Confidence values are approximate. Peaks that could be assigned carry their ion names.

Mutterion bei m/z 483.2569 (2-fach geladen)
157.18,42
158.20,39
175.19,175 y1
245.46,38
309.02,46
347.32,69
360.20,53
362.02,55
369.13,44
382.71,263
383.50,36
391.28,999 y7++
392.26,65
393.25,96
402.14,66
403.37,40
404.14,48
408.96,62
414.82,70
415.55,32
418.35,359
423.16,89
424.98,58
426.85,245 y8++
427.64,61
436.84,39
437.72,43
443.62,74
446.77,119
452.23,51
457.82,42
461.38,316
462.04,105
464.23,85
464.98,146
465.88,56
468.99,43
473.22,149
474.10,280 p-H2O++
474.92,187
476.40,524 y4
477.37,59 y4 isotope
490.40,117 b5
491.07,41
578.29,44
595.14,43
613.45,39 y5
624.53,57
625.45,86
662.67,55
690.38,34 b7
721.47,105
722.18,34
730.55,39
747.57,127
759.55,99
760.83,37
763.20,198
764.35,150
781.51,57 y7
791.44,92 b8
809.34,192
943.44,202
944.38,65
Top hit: LAPADLSTR plus a sodium ion in place of a proton (+21.982 Da), site not determined (0.90)
Species: Serendipita vermifera

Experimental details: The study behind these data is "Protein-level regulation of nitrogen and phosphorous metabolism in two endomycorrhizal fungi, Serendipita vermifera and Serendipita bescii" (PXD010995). Species: Serendipita vermifera MAFF 305830. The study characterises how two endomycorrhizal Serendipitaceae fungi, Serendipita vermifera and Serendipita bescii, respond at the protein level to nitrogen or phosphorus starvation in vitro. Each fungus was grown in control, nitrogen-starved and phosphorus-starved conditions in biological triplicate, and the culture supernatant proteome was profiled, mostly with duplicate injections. Sample details: method: 2D LC-MS/MS, LTQ Orbitrap. Enzymatic digestion was performed using trypsin. MS2 resolution: low (0.5 m/z tolerance).